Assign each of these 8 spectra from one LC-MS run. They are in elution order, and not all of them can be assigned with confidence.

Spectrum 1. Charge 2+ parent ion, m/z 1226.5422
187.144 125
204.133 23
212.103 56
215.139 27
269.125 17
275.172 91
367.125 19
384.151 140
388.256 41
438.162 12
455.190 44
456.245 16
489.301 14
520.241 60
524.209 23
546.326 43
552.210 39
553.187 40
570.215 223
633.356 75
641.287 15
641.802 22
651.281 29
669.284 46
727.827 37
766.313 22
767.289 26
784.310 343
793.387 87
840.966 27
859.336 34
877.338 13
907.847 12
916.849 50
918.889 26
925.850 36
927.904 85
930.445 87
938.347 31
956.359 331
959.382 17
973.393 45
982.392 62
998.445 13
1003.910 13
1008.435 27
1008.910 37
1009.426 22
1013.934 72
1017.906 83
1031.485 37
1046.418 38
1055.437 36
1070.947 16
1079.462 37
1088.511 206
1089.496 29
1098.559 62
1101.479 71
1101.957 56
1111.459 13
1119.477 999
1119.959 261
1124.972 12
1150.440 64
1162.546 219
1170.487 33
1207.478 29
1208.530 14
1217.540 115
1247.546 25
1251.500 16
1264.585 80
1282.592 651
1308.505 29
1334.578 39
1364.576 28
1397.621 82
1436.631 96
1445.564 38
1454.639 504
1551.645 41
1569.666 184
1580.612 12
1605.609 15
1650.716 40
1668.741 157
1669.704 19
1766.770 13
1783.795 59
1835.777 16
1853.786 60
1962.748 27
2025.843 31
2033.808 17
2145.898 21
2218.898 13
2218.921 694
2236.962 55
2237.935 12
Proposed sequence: TIPNGDADVDGN[Deamidated]GHGTHC[Carbamidomethyl]SGTIAGK
Confidence in the match: 0.99
Also possible: n/a
Monoisotopic mass: 2451.0721 Da
Organism: Sordaria macrospora
Residues whose order the peaks leave open: T1-I2, G5-D6, A7-D8, G13-H14, G24-K25
Fragment ions: 187.144 (a2), 204.133 (y2), 212.103 (int(PN)), 215.139 (b2), 269.125 (int(PNG)), 275.172 (y3), 384.151 (int(PNGD)), 388.256 (y4), 455.190 (int(PNGDA)), 489.301 (y5), 546.326 (y6), 570.215 (int(PNGDAD)), 633.356 (y7), 641.802 (y13^2), 727.827 (y15^2), 793.387 (y8), 918.889 (y19-H2O^2), 927.904 (y19^2), 930.445 (y9), 973.393 (b20-H2O^2), 982.392 (b20^2), 998.445 (b10), 1013.934 (y21^2), 1031.485 (y10), 1070.947 (y22^2), 1088.511 (y11), 1119.477 (y23^2), 1124.972 (b23^2), 1170.487 (b12), 1208.530 (y12-NH3), 1217.540 (precursor-H2O^2), 1264.585 (y13-H2O), 1282.592 (y13), 1364.576 (b14), 1397.621 (y14), 1436.631 (y15-H2O), 1454.639 (y15), 1551.645 (y16-H2O), 1569.666 (y16), 1650.716 (y17-H2O), 1668.741 (y17), 2237.935 (y23)

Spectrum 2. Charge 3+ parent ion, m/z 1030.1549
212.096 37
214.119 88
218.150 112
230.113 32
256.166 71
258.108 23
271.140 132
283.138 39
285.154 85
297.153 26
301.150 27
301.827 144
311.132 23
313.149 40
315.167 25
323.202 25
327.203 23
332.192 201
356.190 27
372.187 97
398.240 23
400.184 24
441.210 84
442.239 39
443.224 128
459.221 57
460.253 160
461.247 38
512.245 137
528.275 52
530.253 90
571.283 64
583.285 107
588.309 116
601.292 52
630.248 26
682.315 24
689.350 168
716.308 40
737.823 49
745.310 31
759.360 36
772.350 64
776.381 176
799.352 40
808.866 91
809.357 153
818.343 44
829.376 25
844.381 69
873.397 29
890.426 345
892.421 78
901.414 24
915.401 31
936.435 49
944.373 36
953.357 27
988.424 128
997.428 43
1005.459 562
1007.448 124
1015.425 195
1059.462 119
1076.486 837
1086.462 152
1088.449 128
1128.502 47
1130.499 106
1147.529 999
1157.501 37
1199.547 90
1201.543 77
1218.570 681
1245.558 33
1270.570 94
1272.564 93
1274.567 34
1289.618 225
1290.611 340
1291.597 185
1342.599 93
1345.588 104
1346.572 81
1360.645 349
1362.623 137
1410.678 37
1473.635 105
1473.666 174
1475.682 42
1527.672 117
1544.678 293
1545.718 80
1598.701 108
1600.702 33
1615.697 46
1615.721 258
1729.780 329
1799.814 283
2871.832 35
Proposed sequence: AAQTSAADQDQ[Deamidated]KEQAAIAAAAADNSTQQNAK
Confidence in the match: 0.60
Also possible: n/a
Fragment ions: 214.119 (int(AAA)), 218.150 (y2), 230.113 (int(QT)), 256.166 (int(AAI)), 258.108 (int(EQ)), 271.140 (b3), 283.138 (int(AQT-H2O)), 285.154 (int(AAAA)), 301.150 (int(AQT)), 315.167 (y3-NH3), 327.203 (int(AAIA)), 332.192 (y3), 372.187 (b4), 400.184 (int(EQAA)), 441.210 (b5-H2O), 442.239 (y4-H2O), 443.224 (y4-NH3), 459.221 (b5), 460.253 (y4), 512.245 (b6-H2O), 530.253 (b6), 571.283 (y5-NH3), 583.285 (b7-H2O), 588.309 (y5), 601.292 (b7), 689.350 (y6), 716.308 (b8), 759.360 (y7-NH3), 776.381 (y7), 799.352 (b16-H2O^2), 844.381 (b9), 873.397 (y8-NH3), 890.426 (y8), 988.424 (y9-NH3), 1005.459 (y9), 1059.462 (y10-NH3), 1076.486 (y10), 1088.449 (b11), 1130.499 (y11-NH3), 1147.529 (y11), 1201.543 (y12-NH3), 1218.570 (y12), 1272.564 (y13-NH3), 1289.618 (y13), 1290.611 (y13+i), 1345.588 (b13), 1360.645 (y14), 1473.635 (b14), 1473.666 (y29^2), 1527.672 (b15-NH3), 1544.678 (b15), 1598.701 (b16-NH3), 1615.721 (b16), 1799.814 (b18)

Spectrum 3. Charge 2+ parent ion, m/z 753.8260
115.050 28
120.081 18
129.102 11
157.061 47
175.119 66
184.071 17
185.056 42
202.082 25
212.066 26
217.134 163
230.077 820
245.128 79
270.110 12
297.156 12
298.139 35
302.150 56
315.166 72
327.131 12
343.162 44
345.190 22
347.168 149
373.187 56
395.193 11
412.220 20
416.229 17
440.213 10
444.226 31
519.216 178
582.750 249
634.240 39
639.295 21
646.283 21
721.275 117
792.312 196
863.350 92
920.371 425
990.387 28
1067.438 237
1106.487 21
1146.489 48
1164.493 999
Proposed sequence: NN[Deamidated]IPFGAASDGDGDR
Confidence in the match: 0.65
Also possible: N[Deamidated]NIPFGAASDGDGDR, probability 0.35
Organism: Sordaria macrospora
Fragment ions, assuming the first: 120.081 (imm F), 175.119 (y1), 202.082 (a2), 212.066 (b2-H2O), 217.134 (int(PF-CO)), 230.077 (b2), 245.128 (int(PF)), 302.150 (int(PFG)), 315.166 (a3), 343.162 (b3), 347.168 (y3), 373.187 (int(PFGA)), 412.220 (a4), 440.213 (b4), 444.226 (int(PFGAA)), 519.216 (y5), 582.750 (y12^2), 634.240 (y6), 639.295 (y13^2), 721.275 (y7), 792.312 (y8), 863.350 (y9), 920.371 (y10), 1067.438 (y11), 1146.489 (y12-H2O), 1164.493 (y12)

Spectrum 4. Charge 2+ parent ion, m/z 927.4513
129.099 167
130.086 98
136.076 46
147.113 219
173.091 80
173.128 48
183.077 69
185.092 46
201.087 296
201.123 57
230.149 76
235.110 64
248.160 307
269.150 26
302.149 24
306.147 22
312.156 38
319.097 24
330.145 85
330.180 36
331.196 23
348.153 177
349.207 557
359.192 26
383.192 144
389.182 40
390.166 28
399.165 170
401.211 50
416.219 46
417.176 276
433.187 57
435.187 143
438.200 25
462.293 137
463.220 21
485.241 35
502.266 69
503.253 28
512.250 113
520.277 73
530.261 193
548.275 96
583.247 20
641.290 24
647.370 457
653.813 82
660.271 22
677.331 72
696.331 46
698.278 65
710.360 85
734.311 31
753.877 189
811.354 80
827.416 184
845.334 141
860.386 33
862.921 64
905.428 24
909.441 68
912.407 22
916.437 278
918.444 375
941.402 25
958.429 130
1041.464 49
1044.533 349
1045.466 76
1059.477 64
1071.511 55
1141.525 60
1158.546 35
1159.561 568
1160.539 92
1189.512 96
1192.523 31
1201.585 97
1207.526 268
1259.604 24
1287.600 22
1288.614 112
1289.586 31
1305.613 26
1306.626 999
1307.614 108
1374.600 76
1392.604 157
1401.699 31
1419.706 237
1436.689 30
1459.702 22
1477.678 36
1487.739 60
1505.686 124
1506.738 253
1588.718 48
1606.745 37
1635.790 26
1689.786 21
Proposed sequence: EAFSLFDKDGD[Dehydrated]GQITTK
Confidence in the match: 0.50
Also possible: EAFSLFDKD[Dehydrated]GDGQITTK, probability 0.40
Organism: Sordaria macrospora
Fragment ions, assuming the first: 130.086 (y1-NH3), 147.113 (y1), 173.091 (a2), 173.128 (int(SL-CO)), 183.077 (b2-H2O), 201.087 (b2), 201.123 (int(SL)), 230.149 (y2-H2O), 235.110 (int(FS)), 248.160 (y2), 306.147 (int(AFS)), 330.145 (b3-H2O), 331.196 (y3-H2O), 348.153 (b3), 349.207 (y3), 401.211 (y8^2), 417.176 (b4-H2O), 435.187 (b4), 462.293 (y4), 463.220 (int(SLFD)), 520.277 (a5), 530.261 (b5-H2O), 548.275 (b5), 647.370 (y6), 653.813 (y12^2), 677.331 (b6-H2O), 710.360 (y13^2), 753.877 (y14^2), 827.416 (y15^2), 862.921 (y16^2), 916.437 (y9), 918.444 (precursor-H2O^2), 1044.533 (y10), 1159.561 (y11), 1189.512 (b11-H2O), 1207.526 (b11), 1288.614 (y12-H2O), 1289.586 (y12-NH3), 1306.626 (y12), 1374.600 (b13-H2O), 1392.604 (b13), 1401.699 (y13-H2O), 1419.706 (y13), 1505.686 (b14), 1506.738 (y14), 1588.718 (b15-H2O), 1606.745 (b15), 1635.790 (y15-H2O), 1689.786 (b16-H2O)

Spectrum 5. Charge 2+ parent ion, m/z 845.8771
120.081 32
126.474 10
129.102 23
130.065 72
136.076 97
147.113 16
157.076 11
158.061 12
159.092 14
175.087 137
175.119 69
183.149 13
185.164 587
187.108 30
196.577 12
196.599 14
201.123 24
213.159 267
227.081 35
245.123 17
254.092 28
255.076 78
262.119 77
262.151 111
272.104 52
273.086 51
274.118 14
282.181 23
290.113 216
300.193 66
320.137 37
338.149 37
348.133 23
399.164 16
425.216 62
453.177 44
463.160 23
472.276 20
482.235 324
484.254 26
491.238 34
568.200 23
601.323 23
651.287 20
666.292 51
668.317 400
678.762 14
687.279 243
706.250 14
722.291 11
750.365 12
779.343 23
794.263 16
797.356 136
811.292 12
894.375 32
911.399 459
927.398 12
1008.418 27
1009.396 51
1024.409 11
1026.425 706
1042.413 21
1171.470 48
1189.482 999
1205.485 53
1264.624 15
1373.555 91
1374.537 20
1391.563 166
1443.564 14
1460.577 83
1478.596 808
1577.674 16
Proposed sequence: LVSW[Oxidation]YDNEWGYSR
Confidence in the match: 0.75
Also possible: n/a
Fragment ions: 136.076 (imm Y), 159.092 (imm W), 175.119 (y1), 185.164 (a2), 187.108 (int(VS)), 213.159 (b2), 245.123 (y2-NH3), 262.119 (int(SW[Oxidation]-CO)), 262.151 (y2), 272.104 (int(SW[Oxidation]-H2O)), 282.181 (b3-H2O), 290.113 (int(SW[Oxidation])), 300.193 (b3), 425.216 (y3), 453.177 (int(SW[Oxidation]Y)), 482.235 (y4), 484.254 (b4-H2O), 568.200 (int(SW[Oxidation]YD)), 651.287 (y5-NH3), 668.317 (y5), 687.279 (y10-H2O^2), 779.343 (y6-H2O), 797.356 (y6), 894.375 (y7-NH3), 911.399 (y7), 1008.418 (y8-H2O), 1009.396 (y8-NH3), 1026.425 (y8), 1171.470 (y9-H2O), 1189.482 (y9), 1373.555 (y10-H2O), 1374.537 (y10-NH3), 1391.563 (y10), 1460.577 (y11-H2O), 1478.596 (y11), 1577.674 (y12)

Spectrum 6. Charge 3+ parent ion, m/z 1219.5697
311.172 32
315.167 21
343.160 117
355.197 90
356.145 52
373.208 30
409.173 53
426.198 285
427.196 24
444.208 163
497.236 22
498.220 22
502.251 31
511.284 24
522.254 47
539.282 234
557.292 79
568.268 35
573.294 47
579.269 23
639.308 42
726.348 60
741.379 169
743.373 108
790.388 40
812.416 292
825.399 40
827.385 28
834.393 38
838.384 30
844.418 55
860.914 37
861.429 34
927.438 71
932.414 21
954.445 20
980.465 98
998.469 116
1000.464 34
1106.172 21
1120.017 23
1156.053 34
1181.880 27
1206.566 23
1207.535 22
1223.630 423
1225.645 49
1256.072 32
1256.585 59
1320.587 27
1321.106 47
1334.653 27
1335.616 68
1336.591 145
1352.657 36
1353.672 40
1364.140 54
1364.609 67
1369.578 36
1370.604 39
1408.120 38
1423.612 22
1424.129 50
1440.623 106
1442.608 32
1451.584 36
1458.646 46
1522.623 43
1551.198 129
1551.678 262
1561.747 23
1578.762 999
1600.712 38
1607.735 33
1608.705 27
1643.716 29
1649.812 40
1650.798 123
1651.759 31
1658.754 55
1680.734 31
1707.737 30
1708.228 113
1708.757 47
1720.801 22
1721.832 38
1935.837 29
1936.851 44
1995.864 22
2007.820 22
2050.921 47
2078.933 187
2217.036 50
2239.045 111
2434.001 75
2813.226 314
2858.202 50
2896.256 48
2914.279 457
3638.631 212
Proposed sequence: DNLTLWTSSEAEAPAAAGEAAPEEPKADAPAAEEPK with a sodium ion in place of a proton (+21.982 Da) (unlocalised)
Confidence in the match: 0.90
Also possible: n/a
Organism: Sordaria macrospora
Fragment ions: 311.172 (int(APAA)), 315.167 (a3), 343.160 (b3), 355.197 (y3-H2O), 356.145 (int(PEE)), 373.208 (y3), 426.198 (b4-H2O), 444.208 (b4), 497.236 (int(PAAAGE)), 498.220 (int(PAAEE)), 502.251 (y4), 539.282 (b5-H2O), 557.292 (b5), 573.294 (y5), 726.348 (b6-NH3), 741.379 (y7), 743.373 (b6), 812.416 (y8), 825.399 (y16^2), 827.385 (b7-NH3), 844.418 (b7), 860.914 (y17^2), 927.438 (y9), 980.465 (y10-H2O), 998.469 (y10), 1000.464 (b9-H2O), 1223.630 (y12), 1321.106 (b26-H2O^2), 1334.653 (y13-H2O), 1335.616 (y13-NH3), 1352.657 (y13), 1353.672 (y13+i), 1369.578 (b12), 1423.612 (b13-NH3), 1440.623 (b13), 1458.646 (b29^2), 1561.747 (y15-NH3), 1578.762 (y15), 1608.705 (b15), 1649.812 (y16), 1936.851 (b19), 2050.921 (a21), 2078.933 (b21), 2217.036 (y23), 2813.226 (y29), 2896.256 (y30-H2O), 2914.279 (y30)

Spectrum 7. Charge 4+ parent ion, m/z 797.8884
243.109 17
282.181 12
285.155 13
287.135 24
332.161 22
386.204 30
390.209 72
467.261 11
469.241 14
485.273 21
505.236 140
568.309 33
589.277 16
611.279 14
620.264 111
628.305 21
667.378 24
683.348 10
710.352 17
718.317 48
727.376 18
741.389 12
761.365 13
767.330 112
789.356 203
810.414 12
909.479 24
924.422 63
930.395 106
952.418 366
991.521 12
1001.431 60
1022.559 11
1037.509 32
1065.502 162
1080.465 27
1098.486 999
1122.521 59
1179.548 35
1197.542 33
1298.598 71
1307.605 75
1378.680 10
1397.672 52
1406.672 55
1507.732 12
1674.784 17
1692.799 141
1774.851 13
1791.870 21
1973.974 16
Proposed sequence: MRETAEAYLGGQVTNAVVTVPAYFN[Deamidated]DSQR
Confidence in the match: 0.99
Also possible: n/a
Monoisotopic mass: 3187.5244 Da
Organism: Sordaria macrospora
Residues whose order the peaks leave open: M1-A5, N15-A16, T19-V20, S27-R29
Fragment ions: 243.109 (int(GGQ)), 285.155 (int(GQV)), 287.135 (int(TNA)), 332.161 (int(PAY)), 386.204 (int(GQVT)), 390.209 (y3), 505.236 (y4), 589.277 (b5), 620.264 (y5), 718.317 (b6), 761.365 (a7), 767.330 (y6), 789.356 (b7), 924.422 (a8), 930.395 (y7), 952.418 (b8), 1001.431 (y8), 1037.509 (b20-NH3^2), 1065.502 (b9), 1080.465 (y9-H2O), 1098.486 (y9), 1122.521 (b10), 1179.548 (b11), 1298.598 (y11), 1307.605 (b12), 1378.680 (a13), 1397.672 (y12), 1406.672 (b13), 1507.732 (b14), 1674.784 (b16-H2O), 1692.799 (b16), 1774.851 (b17-NH3), 1791.870 (b17), 1973.974 (b19-H2O)

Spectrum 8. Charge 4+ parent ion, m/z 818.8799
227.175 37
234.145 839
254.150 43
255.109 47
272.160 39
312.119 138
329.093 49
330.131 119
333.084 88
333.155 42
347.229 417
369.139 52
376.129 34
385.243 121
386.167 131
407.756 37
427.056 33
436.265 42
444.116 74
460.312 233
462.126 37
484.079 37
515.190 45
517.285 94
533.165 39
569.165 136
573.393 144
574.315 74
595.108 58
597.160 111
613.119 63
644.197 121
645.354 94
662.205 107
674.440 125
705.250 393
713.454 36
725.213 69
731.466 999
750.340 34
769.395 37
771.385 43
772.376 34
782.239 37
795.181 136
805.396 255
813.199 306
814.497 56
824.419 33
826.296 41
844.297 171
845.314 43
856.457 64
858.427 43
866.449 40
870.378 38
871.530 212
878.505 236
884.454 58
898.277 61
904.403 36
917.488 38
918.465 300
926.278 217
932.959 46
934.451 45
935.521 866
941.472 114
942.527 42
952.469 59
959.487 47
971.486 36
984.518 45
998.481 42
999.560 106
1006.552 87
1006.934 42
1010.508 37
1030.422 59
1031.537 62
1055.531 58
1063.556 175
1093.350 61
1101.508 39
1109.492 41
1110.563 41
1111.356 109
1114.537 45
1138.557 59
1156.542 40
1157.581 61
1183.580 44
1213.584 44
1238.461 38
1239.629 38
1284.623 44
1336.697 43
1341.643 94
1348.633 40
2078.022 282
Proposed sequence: EAEGC[Carbamidomethyl]DC[Trioxidation]LQGFQITHSLGGGTGAGM[Oxidation]GTLLISK
Confidence in the match: 0.40
Also possible: n/a
Fragment ions: 227.175 (int(LL)), 234.145 (y2), 254.150 (int(GTL-H2O)), 272.160 (int(GTL)), 312.119 (b3-H2O), 330.131 (b3), 333.084 (int(GC[Carbamidomethyl]D)), 333.155 (int(QGF)), 347.229 (y3), 369.139 (b4-H2O), 385.243 (int(GTLL)), 427.056 (int(C[Carbamidomethyl]DC[Trioxidation])), 460.312 (y4), 462.126 (int(EGC[Carbamidomethyl]D)), 484.079 (int(GC[Carbamidomethyl]DC[Trioxidation])), 573.393 (y5), 574.315 (y12-NH3^2), 644.197 (b6-H2O), 662.205 (b6), 674.440 (y6), 713.454 (y7-H2O), 731.466 (y7), 795.181 (b7-H2O), 813.199 (b7), 814.497 (y8-CH4SO), 878.505 (y8), 926.278 (b8), 935.521 (y9), 1006.552 (y10), 1093.350 (b10-H2O), 1111.356 (b10)

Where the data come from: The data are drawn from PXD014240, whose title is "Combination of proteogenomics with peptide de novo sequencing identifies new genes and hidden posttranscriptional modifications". The sample material stems from Sordaria macrospora. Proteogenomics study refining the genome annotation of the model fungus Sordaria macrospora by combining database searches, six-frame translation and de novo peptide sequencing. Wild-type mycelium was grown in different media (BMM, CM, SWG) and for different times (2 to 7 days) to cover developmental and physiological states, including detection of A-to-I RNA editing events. Conditions of this sample: strain: R19027 (wild type); genotype: wild type; genome: PRJNA391581; material: mycelium; time: 7 days; medium: BMM liquid medium; method: trypsin digestion, pH 8. The digesting enzyme was trypsin.